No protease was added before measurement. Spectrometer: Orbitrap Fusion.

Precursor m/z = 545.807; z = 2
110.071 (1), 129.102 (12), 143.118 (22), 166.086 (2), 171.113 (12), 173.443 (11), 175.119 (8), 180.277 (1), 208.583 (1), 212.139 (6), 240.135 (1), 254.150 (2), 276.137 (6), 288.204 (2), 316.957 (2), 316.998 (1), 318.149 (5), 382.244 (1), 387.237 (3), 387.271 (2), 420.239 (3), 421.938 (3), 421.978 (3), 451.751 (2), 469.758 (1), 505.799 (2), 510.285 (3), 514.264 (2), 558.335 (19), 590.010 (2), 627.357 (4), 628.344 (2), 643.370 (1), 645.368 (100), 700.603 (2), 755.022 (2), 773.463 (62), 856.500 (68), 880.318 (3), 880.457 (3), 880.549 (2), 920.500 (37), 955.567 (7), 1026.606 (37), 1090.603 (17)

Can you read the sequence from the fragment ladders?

The precursor at m/z 545.807 with charge 2+ has a neutral mass of 1089.599 Da.

y ladder (C-terminus first), start = water + proton (19.018):
y1 175.119: +156.101 = R
y2 288.204: +113.085 = L/I
y3 387.271: +99.067 = V
y5 558.335: +171.064 = a gap, perhaps G + N
y6 645.368: +87.033 = S
y7 773.463: +128.095 = K
y8 920.500: +147.037 = M(+15.99)
Mass difference, last y ion to MH+: 170.11 = a gap, perhaps A + V, or G + L/I

Here is the b series, read from the N-terminus and starting from a proton (1.007):
b2 171.113: +170.106 = a gap, perhaps A + V, or G + L/I
b3 318.149: +147.036 = M(+15.99)

So far the sequence reads [170.106 Da]M[Oxidation]KS[171.064 Da]VLR, with masses in place of the unread parts. Read L as L or I.

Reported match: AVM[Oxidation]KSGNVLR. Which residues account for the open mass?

170.106 = AV (calculated 170.106)
171.064 = GN (calculated 171.064)
Total: 1089.596 Da calculated, 1089.599 Da from the precursor.

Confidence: 99%
Explained peaks:
645.368: y6
856.500: y8-CH4SO
773.463: y7
920.500: y8
143.118: a2
558.335: y5
1090.603: precursor
171.113: b2
175.119: y1
955.567: y9-CH4SO
276.137: internal-M[Oxidation]K
318.149: b3
627.357: y6-H2O
510.285: y9²⁺
387.237: y7²⁺
628.344: y6-NH3
387.271: y3
288.204: y2
451.751: y8-H2O²⁺
254.150: b3-CH4SO
382.244: b4-CH4SO